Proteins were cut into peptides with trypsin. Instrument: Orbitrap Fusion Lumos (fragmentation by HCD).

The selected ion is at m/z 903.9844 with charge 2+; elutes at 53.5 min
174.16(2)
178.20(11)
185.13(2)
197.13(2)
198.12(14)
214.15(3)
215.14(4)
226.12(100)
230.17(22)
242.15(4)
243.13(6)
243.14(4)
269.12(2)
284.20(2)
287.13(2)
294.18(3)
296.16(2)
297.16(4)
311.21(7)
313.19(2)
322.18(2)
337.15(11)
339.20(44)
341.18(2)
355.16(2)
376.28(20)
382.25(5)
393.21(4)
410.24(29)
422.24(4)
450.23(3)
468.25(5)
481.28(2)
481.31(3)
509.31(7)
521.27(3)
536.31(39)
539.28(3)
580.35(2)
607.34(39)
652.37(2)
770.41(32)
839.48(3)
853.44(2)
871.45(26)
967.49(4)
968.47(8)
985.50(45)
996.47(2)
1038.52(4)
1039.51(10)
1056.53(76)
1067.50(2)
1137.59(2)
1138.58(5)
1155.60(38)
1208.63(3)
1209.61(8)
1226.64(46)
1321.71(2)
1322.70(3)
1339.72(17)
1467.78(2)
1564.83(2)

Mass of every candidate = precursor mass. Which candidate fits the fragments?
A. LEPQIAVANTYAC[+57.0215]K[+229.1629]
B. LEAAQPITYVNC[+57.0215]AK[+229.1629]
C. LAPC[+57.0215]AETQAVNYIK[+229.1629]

Candidate A, LEPQIAVANTYAC[+57.0215]K[+229.1629]. Matched b and y ions by option: 15 for A, 4 for B and 2 for C.

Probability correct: 99%
Assigned peaks: IA internal (185.13), PQ-28 internal (198.12), QI-28 internal (214.15), a2 (215.14), PQ internal (226.12), cleaved tag (230.17), QI internal (242.15), b2 (243.13), ANT-18 internal (269.12), IAV internal (284.20), ANT internal (287.13), QIA internal (313.19), b3-18 (322.18), EPQ-18 internal (337.15), PQI internal (339.20), EPQ internal (355.16), y1 (376.28), PQIA internal (410.24), b4-18 (450.23), b4 (468.25), PQIAV internal (509.31), y2 (536.31), PQIAVA internal (580.35), y3 (607.34), b6 (652.37), y4 (770.41), y5-18 (853.44), y5 (871.45), y6-18 (967.49), y6-17 (968.47), y6 (985.50), y7-18 (1038.52), y7-17 (1039.51), y7 (1056.53), y8-18 (1137.59), y8-17 (1138.58), y8 (1155.60), y9-18 (1208.63), y9-17 (1209.61), y9 (1226.64), y10-18 (1321.71), y10-17 (1322.70), y10 (1339.72), y11 (1467.78), y12 (1564.83)